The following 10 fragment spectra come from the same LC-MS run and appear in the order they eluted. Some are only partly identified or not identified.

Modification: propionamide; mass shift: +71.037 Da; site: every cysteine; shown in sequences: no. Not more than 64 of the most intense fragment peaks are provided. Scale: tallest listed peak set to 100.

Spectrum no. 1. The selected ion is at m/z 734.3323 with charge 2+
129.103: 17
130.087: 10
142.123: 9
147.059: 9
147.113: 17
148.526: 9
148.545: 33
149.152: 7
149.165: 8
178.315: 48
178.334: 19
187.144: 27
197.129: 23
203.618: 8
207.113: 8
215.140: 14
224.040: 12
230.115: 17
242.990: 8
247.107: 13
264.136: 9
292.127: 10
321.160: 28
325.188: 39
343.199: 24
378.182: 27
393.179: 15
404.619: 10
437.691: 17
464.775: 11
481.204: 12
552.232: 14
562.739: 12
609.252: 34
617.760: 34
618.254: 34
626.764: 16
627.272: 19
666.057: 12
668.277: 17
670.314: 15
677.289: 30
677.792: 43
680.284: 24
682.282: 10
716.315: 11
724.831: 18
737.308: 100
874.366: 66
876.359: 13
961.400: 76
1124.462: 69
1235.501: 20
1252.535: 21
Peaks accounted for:
737.308,y7
961.400,y9
1124.462,y10
874.366,y8
677.792,y12^2+ isotope
325.188,b3-H2O
617.760,y11-H2O^2+
618.254,y11-NH3^2+
609.252,y5
677.289,y12^2+
321.160,y2
378.182,y3
187.144,a2
343.199,b3
680.284,y6
197.129,b2-H2O
1252.535,y11
1235.501,y11-NH3
724.831,precursor-H2O^2+
668.277,y12-H2O^2+
147.113,y1
129.103,y1-H2O
437.691,y8^2+
230.115,int. TQ
626.764,y11^2+
393.179,int. TQY
552.232,y4
215.140,b2
562.739,y10^2+
481.204,y9^2+
130.087,y1-NH3
Putative peptide: LTQYSHGAGCGCK picked at isotope +1
Confidence: very high, 99%
Other possibilities: none
Formula: C60H95N19O20S2; Cleavages seen: 12 of 12; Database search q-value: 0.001

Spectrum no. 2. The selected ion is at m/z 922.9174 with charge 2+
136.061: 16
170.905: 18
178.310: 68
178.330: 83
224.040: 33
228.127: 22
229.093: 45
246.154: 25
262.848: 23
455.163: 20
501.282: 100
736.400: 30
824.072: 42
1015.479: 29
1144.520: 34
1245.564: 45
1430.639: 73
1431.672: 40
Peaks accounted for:
501.282,y5
1430.639,y13
229.093,b2
1245.564,y11
1144.520,y10
1015.479,y9
246.154,y2
455.163,b4-NH3
Putative peptide: NNWGQTEQ[+0.9840]QQEPSAAR
Confidence: very low, 30%
Other possibilities: NNWGQTEQQ[+0.9840]QEPSAAR - very low, 30%; NNWGQTEQQQ[+0.9840]EPSAAR - very low, 25%
Too few site-determining ions to place the modification firmly.

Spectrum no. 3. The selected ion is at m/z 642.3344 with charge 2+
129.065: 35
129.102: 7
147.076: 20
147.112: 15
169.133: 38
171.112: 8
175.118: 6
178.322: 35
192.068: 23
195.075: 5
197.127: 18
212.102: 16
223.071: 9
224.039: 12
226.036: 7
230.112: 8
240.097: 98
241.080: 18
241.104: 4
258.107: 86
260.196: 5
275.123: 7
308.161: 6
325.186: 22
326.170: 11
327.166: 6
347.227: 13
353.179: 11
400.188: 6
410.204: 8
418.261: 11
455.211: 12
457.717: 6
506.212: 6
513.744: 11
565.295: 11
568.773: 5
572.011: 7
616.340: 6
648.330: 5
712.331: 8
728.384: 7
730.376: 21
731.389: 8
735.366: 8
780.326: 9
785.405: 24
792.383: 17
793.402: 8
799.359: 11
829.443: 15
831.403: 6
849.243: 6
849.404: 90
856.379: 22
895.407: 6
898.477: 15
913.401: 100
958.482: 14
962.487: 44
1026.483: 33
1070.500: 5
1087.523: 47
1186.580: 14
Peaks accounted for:
1087.523,y9
169.133,a2
730.376,y6
197.127,b2
829.443,y7
958.482,y8
1186.580,y10
455.211,b4
326.170,b3
308.161,b3-H2O
616.340,y5
175.118,y1
1070.500,y9-NH3
Putative peptide: PVEEVNAEIQR
Confidence: very high, 99%
Other possibilities: none
Formula: C54H90N16O20; Cleavages seen: 7 of 10; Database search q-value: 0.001

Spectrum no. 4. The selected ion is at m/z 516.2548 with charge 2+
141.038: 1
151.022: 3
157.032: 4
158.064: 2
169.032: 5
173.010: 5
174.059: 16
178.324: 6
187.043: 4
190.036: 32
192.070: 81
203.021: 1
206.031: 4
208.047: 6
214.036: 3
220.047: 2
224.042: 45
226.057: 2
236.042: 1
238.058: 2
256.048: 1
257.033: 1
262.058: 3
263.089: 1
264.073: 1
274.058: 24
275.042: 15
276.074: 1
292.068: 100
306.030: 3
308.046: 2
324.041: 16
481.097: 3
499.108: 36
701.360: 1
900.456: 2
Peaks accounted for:
900.456,y8
701.360,y5
Putative peptide: MGAAYYSLR
Confidence: low, 45%
Other possibilities: none

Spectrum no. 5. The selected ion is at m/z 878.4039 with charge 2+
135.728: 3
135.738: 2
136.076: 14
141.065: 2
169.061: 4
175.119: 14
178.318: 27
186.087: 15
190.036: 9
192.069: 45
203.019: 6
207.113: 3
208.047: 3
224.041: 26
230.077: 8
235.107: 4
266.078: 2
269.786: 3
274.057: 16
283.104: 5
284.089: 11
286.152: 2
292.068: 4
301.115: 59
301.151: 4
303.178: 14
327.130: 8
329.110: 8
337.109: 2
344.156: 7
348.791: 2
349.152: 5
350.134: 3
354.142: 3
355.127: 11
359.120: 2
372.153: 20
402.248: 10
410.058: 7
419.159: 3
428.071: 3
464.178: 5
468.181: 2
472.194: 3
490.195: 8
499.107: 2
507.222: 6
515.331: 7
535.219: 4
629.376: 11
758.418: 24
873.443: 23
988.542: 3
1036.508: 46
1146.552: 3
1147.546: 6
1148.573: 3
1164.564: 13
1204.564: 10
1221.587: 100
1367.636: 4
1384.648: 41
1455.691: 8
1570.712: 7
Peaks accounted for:
1221.587,y10
301.115,b3
1036.508,y8
1384.648,y11
758.418,y6
873.443,y7
372.153,b4
186.087,b2
136.076,Y immonium
303.178,y2
175.119,y1
1164.564,y9
355.127,b4-NH3
629.376,y5
284.089,b3-NH3
402.248,y3
1204.564,y10-NH3
230.077,int. ND
1455.691,y12
515.331,y4
344.156,a4
1570.712,y13
507.222,a5
1147.546,y9-NH3
464.178,int. NDAY
283.104,b3-H2O
349.152,int. YGQ
169.061,b2-NH3
235.107,int. AY
535.219,b5
1367.636,y11-NH3
354.142,b4-H2O
350.134,int. DAY
207.113,int. AY-CO
1146.552,y9-H2O
359.120,int. DEN
286.152,y2-NH3
Putative peptide: ANDAYGQYDENLVQR
Confidence: very high, 99%
Other possibilities: none
Formula: C74H110N22O28; Cleavages seen: 13 of 14; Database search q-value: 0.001; Termini: one end was not made by the enzyme

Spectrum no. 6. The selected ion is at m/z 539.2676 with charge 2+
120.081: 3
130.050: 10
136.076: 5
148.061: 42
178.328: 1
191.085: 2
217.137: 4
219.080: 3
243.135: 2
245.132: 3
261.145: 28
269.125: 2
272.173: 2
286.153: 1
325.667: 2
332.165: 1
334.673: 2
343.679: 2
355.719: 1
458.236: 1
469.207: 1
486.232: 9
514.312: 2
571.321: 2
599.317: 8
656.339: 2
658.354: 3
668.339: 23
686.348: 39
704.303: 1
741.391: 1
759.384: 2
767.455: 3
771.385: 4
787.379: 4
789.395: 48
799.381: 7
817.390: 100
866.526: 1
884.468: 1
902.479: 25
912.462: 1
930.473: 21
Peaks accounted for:
817.390,b7
789.395,a7
148.061,y1
686.348,b6
261.145,y2
902.479,a8
668.339,b6-H2O
930.473,b8
130.050,y1-H2O
486.232,b4
599.317,b5
799.381,b7-H2O
217.137,int. ML-CO
658.354,a6
219.080,int. SM
245.132,int. ML
334.673,b6-H2O^2+
243.135,y2-H2O
571.321,a5
191.085,int. SM-CO
343.679,b6^2+
269.125,b2-NH3
469.207,b4-NH3
286.153,b2
458.236,a4
912.462,b8-H2O
332.165,int. ISM
Putative peptide: ERAEISMLE
Confidence: very high, 99%
Other possibilities: none
Formula: C44H76N12O17S; Cleavages seen: 6 of 8; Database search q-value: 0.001; Termini: one end was not made by the enzyme

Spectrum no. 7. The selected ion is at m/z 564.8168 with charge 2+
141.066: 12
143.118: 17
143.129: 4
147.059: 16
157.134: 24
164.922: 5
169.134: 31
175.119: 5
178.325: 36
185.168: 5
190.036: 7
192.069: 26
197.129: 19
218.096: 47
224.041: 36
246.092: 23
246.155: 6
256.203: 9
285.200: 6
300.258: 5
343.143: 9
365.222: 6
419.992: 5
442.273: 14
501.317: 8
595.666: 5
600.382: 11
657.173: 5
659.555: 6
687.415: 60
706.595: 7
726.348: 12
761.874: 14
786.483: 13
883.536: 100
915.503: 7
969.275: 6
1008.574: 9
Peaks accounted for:
883.536,y8
687.415,y6
218.096,a2
169.134,int. PV-CO
246.092,b2
197.129,int. PV
147.059,a1
442.273,y8^2+
786.483,y7
600.382,y5
343.143,b3
501.317,y4
175.119,y1
Putative peptide: CAPVSVLVNR
Confidence: very high, 99%
Other possibilities: none
Formula: C48H85N15O14S; Cleavages seen: 6 of 9; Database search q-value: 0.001; Termini: one end was not made by the enzyme

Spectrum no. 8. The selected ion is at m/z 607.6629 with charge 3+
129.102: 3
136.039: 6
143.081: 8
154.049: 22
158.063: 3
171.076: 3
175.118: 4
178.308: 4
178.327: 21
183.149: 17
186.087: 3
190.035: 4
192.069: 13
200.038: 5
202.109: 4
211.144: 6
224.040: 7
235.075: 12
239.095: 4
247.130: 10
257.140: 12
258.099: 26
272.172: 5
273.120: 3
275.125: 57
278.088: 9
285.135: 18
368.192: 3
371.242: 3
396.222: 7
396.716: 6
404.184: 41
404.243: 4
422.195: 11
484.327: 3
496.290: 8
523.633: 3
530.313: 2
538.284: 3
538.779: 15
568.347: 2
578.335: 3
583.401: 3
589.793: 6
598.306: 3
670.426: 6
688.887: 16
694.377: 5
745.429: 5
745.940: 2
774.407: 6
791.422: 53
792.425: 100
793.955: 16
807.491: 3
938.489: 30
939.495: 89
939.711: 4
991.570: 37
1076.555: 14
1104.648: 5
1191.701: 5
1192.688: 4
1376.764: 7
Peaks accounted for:
991.570,y9
688.887,y13^2+
793.955,y15^2+
235.075,b2
496.290,y9^2+
1376.764,y13
670.426,y6
272.172,y2
1191.701,y11
745.429,y14^2+
1104.648,y10
404.243,y7^2+
175.118,y1
371.242,y3
807.491,y7
171.076,b2-CH4SO
484.327,y4
583.401,y5
Putative peptide: SM[+15.9949]PIGQSLPSHSVIVPR
Confidence: very high, 99%
Other possibilities: none
Formula: C79H133N23O24S; Cleavages seen: 13 of 16; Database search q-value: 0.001; Termini: one end was not made by the enzyme

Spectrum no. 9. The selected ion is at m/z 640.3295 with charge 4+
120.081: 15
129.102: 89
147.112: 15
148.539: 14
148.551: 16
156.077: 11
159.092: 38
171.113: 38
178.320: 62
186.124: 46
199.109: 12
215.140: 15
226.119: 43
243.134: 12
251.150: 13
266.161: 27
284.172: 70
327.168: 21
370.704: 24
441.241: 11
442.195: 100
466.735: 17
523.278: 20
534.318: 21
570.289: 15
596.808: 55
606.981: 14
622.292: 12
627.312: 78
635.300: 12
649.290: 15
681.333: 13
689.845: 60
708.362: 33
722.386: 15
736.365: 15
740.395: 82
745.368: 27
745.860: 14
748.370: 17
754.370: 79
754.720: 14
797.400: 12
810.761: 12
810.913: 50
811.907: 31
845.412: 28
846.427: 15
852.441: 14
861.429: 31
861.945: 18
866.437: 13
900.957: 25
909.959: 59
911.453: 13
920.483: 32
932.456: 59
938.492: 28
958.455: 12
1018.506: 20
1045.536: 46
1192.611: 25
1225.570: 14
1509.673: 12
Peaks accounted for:
442.195,int. PQTD
129.102,y1-H2O
740.395,b7
754.370,y11^2+
627.312,int. PTLEW
284.172,y2
689.845,y10^2+
932.456,y7
909.959,y14^2+
596.808,y9^2+
810.913,y12^2+
186.124,int. GK
1045.536,y8
226.119,int. PQ
171.113,b2
159.092,W immonium
708.362,y5
920.483,b9-H2O
861.429,y13^2+
845.412,y6
938.492,b9
266.161,y2-H2O
745.368,y11-H2O^2+
1192.611,y9
900.957,y14-H2O^2+
370.704,b7^2+
534.318,y4
327.168,int. PQT
523.278,y8^2+
466.735,y7^2+
748.370,b13-H2O^2+
147.112,y1
215.140,int. TL
722.386,b7-H2O
120.081,F immonium
606.981,y14^3+
852.441,y13-H2O^2+
745.860,y11-NH3^2+
681.333,y10-NH3^2+
251.150,int. HI
958.455,y15-H2O^2+
199.109,int. PT
243.134,int. LE
Putative peptide: LGKPQTDPTLEWFLSHCHIHK
Confidence: very high, 99%
Other possibilities: none
Formula: C117H176N32O31S; Cleavages seen: 14 of 20; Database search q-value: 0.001; Termini: one end was not made by the enzyme

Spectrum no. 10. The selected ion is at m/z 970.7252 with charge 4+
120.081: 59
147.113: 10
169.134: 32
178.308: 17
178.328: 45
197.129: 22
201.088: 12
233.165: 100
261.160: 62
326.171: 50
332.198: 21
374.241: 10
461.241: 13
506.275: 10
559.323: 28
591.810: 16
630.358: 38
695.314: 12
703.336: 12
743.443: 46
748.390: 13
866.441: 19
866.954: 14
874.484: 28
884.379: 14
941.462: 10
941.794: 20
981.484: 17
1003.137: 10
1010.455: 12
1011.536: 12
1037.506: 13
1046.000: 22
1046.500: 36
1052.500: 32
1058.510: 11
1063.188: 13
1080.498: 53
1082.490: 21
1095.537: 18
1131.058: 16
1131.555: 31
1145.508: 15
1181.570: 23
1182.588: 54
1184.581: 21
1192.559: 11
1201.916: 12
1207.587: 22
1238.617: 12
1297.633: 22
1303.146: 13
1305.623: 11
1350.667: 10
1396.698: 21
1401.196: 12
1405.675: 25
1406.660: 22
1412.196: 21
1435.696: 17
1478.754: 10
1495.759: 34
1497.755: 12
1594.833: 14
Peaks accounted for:
233.165,a2
261.160,b2
120.081,F immonium
1080.498,b10
326.171,int. PVE
743.443,y7
630.358,y6
1046.500,b29^3+
1495.759,y14
169.134,int. PV-CO
1052.500,a10
1131.555,y21^2+ isotope
874.484,y8
559.323,y5
1405.675,b13
1181.570,y22^2+
1297.633,y12
1046.000,y19^2+
197.129,int. PV
1207.587,b34^3+
1396.698,y13
332.198,b3
866.441,y16^2+
1095.537,y20^2+
981.484,y18^2+
591.810,y11^2+
1131.058,y21^2+
1594.833,y15
884.379,b8
461.241,b4
748.390,y14^2+
1011.536,y9
201.088,int. AE
506.275,y9^2+
374.241,y3
147.113,y1
1478.754,y14-NH3
Putative peptide: FLAETDQGPVPVEITAVEDDHVVVDGNHMLAGQNLK and a sodium ion in place of a proton (+21.982 Da), position not fixed by the fragments
Confidence: high, 90%
Other possibilities: none

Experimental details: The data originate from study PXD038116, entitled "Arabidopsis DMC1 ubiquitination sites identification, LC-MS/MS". Recorded for this sample: organism: Arabidopsis thaliana; material: recombinant DMC1 protein purified from Escherichia coli; treatment: in vitro ubiquitination assay. Proteolysis was carried out with trypsin. The measurements were made on Orbitrap Fusion Lumos.